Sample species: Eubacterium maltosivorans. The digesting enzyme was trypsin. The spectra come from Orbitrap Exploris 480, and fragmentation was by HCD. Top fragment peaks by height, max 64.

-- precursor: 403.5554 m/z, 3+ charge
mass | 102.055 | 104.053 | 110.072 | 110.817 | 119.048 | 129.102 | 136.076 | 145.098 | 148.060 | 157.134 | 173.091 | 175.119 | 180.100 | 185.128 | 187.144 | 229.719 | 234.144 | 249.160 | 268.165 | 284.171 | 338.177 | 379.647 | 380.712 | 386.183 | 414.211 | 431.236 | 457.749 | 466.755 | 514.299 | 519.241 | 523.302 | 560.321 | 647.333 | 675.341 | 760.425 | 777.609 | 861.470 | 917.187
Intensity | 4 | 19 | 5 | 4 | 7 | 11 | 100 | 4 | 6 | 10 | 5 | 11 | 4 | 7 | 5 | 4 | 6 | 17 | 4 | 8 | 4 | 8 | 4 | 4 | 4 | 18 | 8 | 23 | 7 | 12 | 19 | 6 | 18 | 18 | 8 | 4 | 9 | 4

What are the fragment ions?
m/z 136.076: immonium Y
m/z 466.755: y_8 2+
m/z 523.302: y_9 2+
m/z 431.236: y_7 2+
m/z 647.333: y_5
m/z 249.160: a_2
m/z 519.241: y_4
m/z 157.134: int. LA-CO
m/z 861.470: y_7
m/z 760.425: y_6
m/z 457.749: y_8-H2O 2+
m/z 185.128: int. LA
m/z 514.299: y_9-H2O 2+
m/z 148.060: y_1
m/z 173.091: int. AT
m/z 102.055: immonium E
m/z 145.098: int. AT-CO
m/z 380.712: y_6 2+

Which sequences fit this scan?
{"YLATIKKENE": "almost certain"}

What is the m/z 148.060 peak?
The peak at m/z 148.060 comes from y_1, that is, the last residue (E), charge 1+.